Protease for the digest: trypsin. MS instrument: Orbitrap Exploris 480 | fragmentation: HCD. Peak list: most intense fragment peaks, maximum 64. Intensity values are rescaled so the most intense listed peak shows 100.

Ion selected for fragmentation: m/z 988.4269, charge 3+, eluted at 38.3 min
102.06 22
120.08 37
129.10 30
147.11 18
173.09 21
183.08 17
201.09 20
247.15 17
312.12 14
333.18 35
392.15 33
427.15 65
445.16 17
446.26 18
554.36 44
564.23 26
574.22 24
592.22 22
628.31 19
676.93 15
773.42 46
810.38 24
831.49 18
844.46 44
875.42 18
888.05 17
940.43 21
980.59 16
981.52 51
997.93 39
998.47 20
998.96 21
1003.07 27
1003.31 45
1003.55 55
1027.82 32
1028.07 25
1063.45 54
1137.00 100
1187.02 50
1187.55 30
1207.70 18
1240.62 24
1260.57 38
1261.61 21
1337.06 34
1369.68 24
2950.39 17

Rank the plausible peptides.
EAEDFVFMDMESYEQMHAGAAQLGEK (99%)

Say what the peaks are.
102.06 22 a1
120.08 37 imm(F)
129.10 30 y1-H2O
147.11 18 y1
173.09 21 a2
183.08 17 b2-H2O
201.09 20 b2
247.15 17 FV internal
312.12 14 b3-H2O
333.18 35 y3
392.15 33 EDF internal
427.15 65 b4-H2O
445.16 17 b4
446.26 18 y4
554.36 44 n/a
564.23 26 n/a
574.22 24 b5-H2O
592.22 22 b5
628.31 19 n/a
676.93 15 n/a
773.42 46 y8
810.38 24 y15++
831.49 18 n/a
844.46 44 y9
875.42 18 n/a
888.05 17 n/a
940.43 21 y17++
980.59 16 n/a
981.52 51 y10
997.93 39 y18++
998.47 20 n/a
998.96 21 n/a
1003.07 27 n/a
1003.31 45 n/a
1003.55 55 n/a
1027.82 32 n/a
1028.07 25 n/a
1063.45 54 y19++
1137.00 100 y20++
1187.02 50 n/a
1187.55 30 n/a
1207.70 18 n/a
1240.62 24 y12
1260.57 38 n/a
1261.61 21 n/a
1337.06 34 n/a
1369.68 24 y13
2950.39 17 n/a

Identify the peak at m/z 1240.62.
m/z: 1240.62 | Ion: y12 | Description: the last 12 residues (QMHAGAAQLGEK), charge 1+

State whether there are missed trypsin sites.
No, none.